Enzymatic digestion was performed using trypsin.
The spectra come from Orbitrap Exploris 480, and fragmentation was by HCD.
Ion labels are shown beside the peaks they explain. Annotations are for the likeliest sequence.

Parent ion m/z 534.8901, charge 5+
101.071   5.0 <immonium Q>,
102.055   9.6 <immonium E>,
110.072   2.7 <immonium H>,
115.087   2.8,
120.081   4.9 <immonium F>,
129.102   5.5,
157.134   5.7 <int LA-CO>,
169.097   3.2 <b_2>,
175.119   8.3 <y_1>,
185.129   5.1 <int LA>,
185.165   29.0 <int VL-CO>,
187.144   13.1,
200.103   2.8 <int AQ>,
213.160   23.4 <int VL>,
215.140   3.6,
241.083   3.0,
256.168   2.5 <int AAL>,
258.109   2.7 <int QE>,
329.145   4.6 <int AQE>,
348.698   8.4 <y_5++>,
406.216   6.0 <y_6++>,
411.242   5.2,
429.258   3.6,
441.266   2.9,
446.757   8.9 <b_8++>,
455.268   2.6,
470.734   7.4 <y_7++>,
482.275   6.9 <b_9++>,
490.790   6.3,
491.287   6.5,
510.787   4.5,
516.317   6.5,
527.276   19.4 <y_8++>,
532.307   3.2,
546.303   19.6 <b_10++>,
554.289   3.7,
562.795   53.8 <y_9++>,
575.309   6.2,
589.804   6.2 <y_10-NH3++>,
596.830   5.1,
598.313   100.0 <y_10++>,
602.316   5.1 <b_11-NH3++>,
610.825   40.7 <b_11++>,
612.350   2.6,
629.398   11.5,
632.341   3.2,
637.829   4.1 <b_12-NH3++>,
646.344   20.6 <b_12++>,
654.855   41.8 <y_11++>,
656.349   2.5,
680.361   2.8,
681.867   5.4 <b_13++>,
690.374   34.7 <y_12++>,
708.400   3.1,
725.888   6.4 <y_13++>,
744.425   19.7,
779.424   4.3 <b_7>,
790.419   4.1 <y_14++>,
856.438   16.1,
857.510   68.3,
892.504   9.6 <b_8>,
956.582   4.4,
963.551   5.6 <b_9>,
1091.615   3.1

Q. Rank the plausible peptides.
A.
1. APFNLHVLAQEAALAALEDREHVR | 0.99

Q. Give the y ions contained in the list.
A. y1, y5, y6, y7, y8, y9, y10, y11, y12, y13 and y14.

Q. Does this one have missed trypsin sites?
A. Uncut after R20; total 1.

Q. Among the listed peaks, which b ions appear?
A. b2, b7, b8, b9, b10, b11, b12 and b13.